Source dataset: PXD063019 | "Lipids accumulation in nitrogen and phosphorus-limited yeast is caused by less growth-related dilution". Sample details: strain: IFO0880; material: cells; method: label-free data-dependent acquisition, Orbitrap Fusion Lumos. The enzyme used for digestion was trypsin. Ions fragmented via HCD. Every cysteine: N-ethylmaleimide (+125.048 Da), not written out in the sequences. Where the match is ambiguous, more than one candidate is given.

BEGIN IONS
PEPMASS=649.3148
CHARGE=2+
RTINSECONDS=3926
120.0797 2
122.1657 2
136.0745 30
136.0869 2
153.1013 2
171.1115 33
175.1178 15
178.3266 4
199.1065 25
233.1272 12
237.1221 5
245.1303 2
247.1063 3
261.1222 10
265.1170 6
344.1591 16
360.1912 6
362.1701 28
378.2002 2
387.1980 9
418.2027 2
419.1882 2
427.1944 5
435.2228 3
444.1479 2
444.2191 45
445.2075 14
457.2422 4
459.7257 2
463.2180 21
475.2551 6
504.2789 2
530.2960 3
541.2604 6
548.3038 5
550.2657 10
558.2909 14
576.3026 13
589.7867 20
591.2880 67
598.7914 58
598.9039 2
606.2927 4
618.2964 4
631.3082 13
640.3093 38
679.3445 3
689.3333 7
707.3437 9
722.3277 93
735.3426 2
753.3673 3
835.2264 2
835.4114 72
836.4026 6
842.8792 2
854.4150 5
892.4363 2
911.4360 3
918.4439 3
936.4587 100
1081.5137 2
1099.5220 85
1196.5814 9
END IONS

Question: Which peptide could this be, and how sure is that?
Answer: TPYTLMFGPDR
Probability correct: 99%

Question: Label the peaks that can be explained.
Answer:
* 936.4587 = y8+
* 722.3277 = y6+
* 1099.5220 = y9+
* 835.4114 = y7+
* 591.2880 = y5+
* 598.7914 = y10++
* 444.2191 = y4+
* 640.3093 = precursor-H2O++
* 171.1115 = a2+
* 136.0745 = immonium Y
* 362.1701 = b3+
* 199.1065 = b2+
* 463.2180 = b4+
* 589.7867 = y10-H2O++
* 344.1591 = b3-H2O+
* 175.1178 = y1+
* 445.2075 = b4-H2O+
* 558.2909 = b5-H2O+
* 576.3026 = b5+
* 233.1272 = int. PY-CO
* 261.1222 = int. PY
* 550.2657 = y9++
* 1196.5814 = y10+
* 387.1980 = y3+
* 707.3437 = b6+
* 689.3333 = b6-H2O+
* 265.1170 = int. YT
* 836.4026 = b7-H2O+
* 475.2551 = int. PYTL
* 360.1912 = int. YTL-H2O
* 541.2604 = y9-H2O++
* 237.1221 = int. YT-CO
* 427.1944 = y4-NH3+
* 854.4150 = b7+
* 548.3038 = a5+
* 606.2927 = int. PYTLM
* 679.3445 = a6+
* 911.4360 = b8+
* 918.4439 = y8-H2O+
* 247.1063 = int. YT-H2O
* 753.3673 = int. PYTLMF
* 435.2228 = a4+
* 1081.5137 = y9-H2O+
* 120.0797 = immonium F
* 378.2002 = int. YTL
* 459.7257 = y8-H2O++
* 245.1303 = int. LM

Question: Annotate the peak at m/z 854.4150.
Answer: You are looking at b7+ at m/z 854.4150, which corresponds to the first 7 residues (TPYTLMF), charge 1+.

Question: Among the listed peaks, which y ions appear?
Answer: y1, y3, y4, y5, y6, y7, y8, y9 and y10.

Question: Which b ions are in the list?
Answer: b2, b3, b4, b5, b6, b7 and b8.